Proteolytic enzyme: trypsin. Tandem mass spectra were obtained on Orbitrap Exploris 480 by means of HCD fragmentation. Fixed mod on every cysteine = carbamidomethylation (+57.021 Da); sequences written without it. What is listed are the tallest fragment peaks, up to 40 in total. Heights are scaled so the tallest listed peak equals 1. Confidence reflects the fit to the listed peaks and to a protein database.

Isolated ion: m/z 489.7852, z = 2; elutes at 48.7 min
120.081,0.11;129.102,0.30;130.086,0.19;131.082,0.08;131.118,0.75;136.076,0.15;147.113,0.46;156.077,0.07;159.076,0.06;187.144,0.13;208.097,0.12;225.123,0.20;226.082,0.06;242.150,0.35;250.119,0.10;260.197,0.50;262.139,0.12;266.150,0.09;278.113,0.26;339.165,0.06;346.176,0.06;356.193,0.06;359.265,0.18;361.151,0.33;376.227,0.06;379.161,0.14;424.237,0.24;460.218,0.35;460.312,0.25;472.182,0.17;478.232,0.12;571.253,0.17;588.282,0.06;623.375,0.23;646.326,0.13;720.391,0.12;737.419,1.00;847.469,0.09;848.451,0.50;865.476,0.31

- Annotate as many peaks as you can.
  y1 147.113
y2 260.197
y3 359.265
y4 460.312
y5 623.375
y6 737.419
y7 865.476
b2 242.150
b3 356.193
y1-H2O 129.102
y1-NH3 130.086
y6-NH3 720.391
y7-H2O 847.469
y7-NH3 848.451
y7-H2O^2 424.237
b2-NH3 225.123
b3-NH3 339.165
int NY-CO 250.119
int NY 278.113
int NYT-H2O 361.151
int NYT 379.161
int NYTV 478.232
imm(Y) 136.076

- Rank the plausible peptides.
  LQNYTVLK
Posterior probability: 0.99

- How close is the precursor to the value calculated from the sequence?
  The deviation from the calculated m/z of 489.7846 is +1.3 ppm.

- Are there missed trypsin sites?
  The peptide contains none.

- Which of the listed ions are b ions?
  b2 and b3.